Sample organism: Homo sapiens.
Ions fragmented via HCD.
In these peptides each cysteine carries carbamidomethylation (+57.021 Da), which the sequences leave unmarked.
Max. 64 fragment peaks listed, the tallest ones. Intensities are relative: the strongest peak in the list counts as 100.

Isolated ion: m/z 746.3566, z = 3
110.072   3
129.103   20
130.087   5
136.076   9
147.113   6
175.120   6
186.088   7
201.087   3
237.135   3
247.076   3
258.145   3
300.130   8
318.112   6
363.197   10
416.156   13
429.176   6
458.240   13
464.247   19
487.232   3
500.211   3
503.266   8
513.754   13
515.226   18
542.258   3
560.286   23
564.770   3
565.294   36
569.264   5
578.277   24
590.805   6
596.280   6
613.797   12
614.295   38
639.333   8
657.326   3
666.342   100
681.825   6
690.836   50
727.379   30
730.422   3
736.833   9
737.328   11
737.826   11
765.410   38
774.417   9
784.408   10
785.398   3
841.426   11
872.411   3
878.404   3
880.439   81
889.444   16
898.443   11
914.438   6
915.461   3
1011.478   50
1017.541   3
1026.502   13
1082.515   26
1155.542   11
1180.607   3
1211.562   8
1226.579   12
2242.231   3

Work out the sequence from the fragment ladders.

The 3+ precursor ion, m/z 746.3566, has neutral mass 2236.048 Da.

y series from the C-terminal end, starting value H2O + H+ (19.018):
y1 175.120: +156.102 = R
y3 363.197: +188.077 = a gap that may be G + M, or S + T (this step gives no order)
y4 464.247: +101.050 = T
y5 565.294: +101.047 = T
y6 666.342: +101.048 = T
y7 765.410: +99.068 = V
y8 880.439: +115.029 = D
y9 1011.478: +131.039 = M
y10 1082.515: +71.037 = A
y11 1211.562: +129.047 = E
MH+ minus the last y ion: 1025.49 = unidentified residues

b series from the N-terminal end, starting value H+ (1.007):
b 416.156: +415.149 = unidentified residues
b 515.226: +99.070 = V
b 614.295: +99.069 = V
b 727.379: +113.084 = L/I
b 784.408: +57.029 = G
b 841.426: +57.018 = G
b 898.443: +57.017 = G
b 1026.502: +128.059 = Q
b 1155.542: +129.040 = E
b 1226.579: +71.037 = A

Partial sequence: <415.149>VVLGGGQEAMDVTTT<188.077>R. Leu and Ile weigh the same, so both are written L.

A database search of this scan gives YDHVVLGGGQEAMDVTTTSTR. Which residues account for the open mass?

YDH accounts for the 415.149 gap (calc. 415.149).
ST accounts for the 188.077 gap (calc. 188.080).
Calculated mass 2236.043 Da; observed 2236.048 Da.

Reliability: 99%
Interpreted peaks:
mz,ion
110.072,imm H
136.076,imm Y
175.120,y1+
186.088,internal-GQ
201.087,internal-EA
237.135,internal-HV
247.076,internal-MD
300.130,internal-GGGQ
318.112,internal-AMD
363.197,y3+
416.156,b3+
464.247,y4+
487.232,a4+
513.754,b10++
515.226,b4+
565.294,y5+
578.277,b11++
596.280,b5-H2O+
613.797,b12++
614.295,b5+
666.342,y6+
727.379,b6+
736.833,b14++
765.410,y7+
784.408,b7+
841.426,b8+
878.404,b17-H2O++
880.439,y8+
898.443,b9+
1011.478,y9+
1026.502,b10+
1082.515,y10+
1155.542,b11+
1211.562,y11+
1226.579,b12+